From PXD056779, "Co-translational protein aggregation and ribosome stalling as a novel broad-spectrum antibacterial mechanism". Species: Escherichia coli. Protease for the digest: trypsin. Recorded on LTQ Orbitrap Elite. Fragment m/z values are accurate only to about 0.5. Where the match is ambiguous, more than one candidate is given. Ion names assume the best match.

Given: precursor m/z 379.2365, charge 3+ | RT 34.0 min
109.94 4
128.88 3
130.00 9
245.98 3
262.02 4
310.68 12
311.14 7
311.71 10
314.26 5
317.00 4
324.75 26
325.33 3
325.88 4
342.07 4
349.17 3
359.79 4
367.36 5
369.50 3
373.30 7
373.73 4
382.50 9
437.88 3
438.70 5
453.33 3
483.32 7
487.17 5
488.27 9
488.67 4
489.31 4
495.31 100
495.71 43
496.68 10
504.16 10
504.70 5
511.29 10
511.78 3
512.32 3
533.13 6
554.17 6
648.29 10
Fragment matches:
- 109.94: immonium H
- 130.00: y1-NH3
- 262.02: y2
- 324.75: b5²⁺
- 437.88: b7²⁺
- 488.27: y4
- 495.31: b8²⁺
- 511.29: b4
- 648.29: b5
Putative peptide: RIQIHLLDK
P(correct): 99%
Alternatives: n/a
PTMs: none
Molecular formula: C51H90N16O13
Calculated monoisotopic mass: 1134.6873 Da
Mass error: +0.3 ppm
Explained intensity: 46%
Backbone bonds with an ion: 4 of 8
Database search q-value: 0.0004
Source protein: Melibiose permease (melB, P02921)
Location: 442-450
Protein's organism: Escherichia coli
Residues whose order the peaks leave open: R1-I4